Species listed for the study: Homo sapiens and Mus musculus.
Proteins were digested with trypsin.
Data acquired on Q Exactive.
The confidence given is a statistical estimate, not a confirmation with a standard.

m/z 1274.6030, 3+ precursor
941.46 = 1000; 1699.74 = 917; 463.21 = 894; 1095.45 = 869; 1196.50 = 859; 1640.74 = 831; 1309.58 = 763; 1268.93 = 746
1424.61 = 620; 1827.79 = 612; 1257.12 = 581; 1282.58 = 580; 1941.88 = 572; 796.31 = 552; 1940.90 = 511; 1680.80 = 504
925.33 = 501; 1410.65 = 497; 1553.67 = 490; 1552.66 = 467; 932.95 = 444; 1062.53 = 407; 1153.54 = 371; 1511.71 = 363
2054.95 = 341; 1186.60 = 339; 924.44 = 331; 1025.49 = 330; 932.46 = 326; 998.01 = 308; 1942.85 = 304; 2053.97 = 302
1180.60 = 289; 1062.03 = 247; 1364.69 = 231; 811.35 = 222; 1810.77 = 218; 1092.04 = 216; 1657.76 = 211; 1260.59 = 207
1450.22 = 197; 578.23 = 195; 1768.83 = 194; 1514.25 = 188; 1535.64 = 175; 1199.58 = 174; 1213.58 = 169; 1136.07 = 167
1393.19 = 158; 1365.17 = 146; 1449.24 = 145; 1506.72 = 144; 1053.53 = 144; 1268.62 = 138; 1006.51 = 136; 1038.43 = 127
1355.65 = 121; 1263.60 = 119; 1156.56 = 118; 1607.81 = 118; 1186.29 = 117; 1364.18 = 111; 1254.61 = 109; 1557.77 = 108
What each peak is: y3 +QC(+57.02)R 463.21 | y4 +D 578.23 | y6 +SM 796.31 | y8 +IE 1038.43 | y9 +G 1095.45 | y10 +T 1196.50 | y11 +L 1309.58 | y12 +D 1424.61 | y13 +Q 1552.66 | y14 +F 1699.74 | y15 +Q 1827.79 | y17 +LL 2053.97 | b7 811.35 | b8 +L 924.44 | b9 +T 1025.49 | b10 +Q 1153.54 | b11 +E 1282.58 | b12 +Q 1410.65 | b14 +TE 1640.74 | b15 +K 1768.83 | b16^2 +L 941.46 | b17^2 +L 998.01 | b18^2 +Q 1062.03 | b20^2 +FQ 1199.58 | b23^2 +DLT 1364.18 | b25^2 +GI 1449.24 | y13-NH3 1535.64 | y15-NH3 1810.77 | b16-H2O^2 932.46 | b16-NH3^2 932.95 | b18-NH3^2 1053.53 | b23-NH3^2 1355.65 | p-NH3^3 1268.93 | b18^2 M+1 1062.53 | b23^2 M+1 1364.69 | y13 M+1 1553.67
Proposed peptide: (+42.01)-AAPEERDLTQEQTEKLLQFQDLTGIESMDQC(+57.02)R
Posterior probability: 99%
Also possible: none
PTMs: acetylation on the N-terminus and carbamidomethylation on C31
Chemical formula: C159H257N45O60S2
Error: -0.3 ppm
Intensity explained: 69%
Backbone bonds with an ion: 21 of 31
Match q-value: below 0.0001
Species: Homo sapiens
Observed mass: 3820.787 Da
Order taken from the database: A1-D7, T13-E14, S27-M28, Q30-R32